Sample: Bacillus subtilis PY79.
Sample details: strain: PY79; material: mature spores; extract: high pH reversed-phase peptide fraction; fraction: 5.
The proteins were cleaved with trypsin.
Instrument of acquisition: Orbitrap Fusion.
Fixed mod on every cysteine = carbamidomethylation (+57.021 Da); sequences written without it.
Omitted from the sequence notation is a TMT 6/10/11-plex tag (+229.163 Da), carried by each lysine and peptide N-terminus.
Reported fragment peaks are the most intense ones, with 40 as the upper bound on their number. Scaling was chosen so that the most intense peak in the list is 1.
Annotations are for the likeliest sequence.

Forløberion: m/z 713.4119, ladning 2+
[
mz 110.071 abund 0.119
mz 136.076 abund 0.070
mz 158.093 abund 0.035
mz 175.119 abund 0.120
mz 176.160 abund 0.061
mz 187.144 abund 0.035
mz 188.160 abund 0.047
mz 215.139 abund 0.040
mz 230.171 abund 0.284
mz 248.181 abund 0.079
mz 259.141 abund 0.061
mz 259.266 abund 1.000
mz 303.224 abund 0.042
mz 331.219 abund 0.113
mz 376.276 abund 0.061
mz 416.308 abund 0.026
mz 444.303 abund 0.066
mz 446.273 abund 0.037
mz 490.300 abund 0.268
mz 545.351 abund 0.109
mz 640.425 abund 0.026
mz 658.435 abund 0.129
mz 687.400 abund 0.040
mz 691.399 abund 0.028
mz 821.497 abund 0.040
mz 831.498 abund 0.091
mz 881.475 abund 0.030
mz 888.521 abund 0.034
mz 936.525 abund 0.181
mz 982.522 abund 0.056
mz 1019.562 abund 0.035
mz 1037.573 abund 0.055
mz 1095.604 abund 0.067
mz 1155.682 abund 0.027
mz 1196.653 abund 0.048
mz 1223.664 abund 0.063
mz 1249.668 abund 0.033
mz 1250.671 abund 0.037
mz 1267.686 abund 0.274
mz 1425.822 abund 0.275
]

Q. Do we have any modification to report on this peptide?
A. Yes, the peptide bears deamidation on N6.

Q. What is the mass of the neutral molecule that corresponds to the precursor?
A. Applying (m/z − 1.00728) × 2 yields 1424.809 Da.

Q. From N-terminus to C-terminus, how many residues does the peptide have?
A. 10 residues long.

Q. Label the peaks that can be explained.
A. 230.17 -> tag ion; 1425.82 -> p; 490.30 -> y4; 936.53 -> b6; 658.44 -> b4; 175.12 -> y1; 331.22 -> b1; 545.35 -> b3; 136.08 -> Y immonium; 1095.60 -> y9; 444.30 -> b2; 259.14 -> y2-NH3; 982.52 -> y8; 1037.57 -> b7; 303.22 -> a1; 821.50 -> b5; 158.09 -> y1-NH3; 1019.56 -> b7-H2O; 881.48 -> y7; 640.43 -> b4-H2O; 416.31 -> a2

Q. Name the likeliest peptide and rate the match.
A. TITLYN(+0.98)TLTR
ID confidence: 99%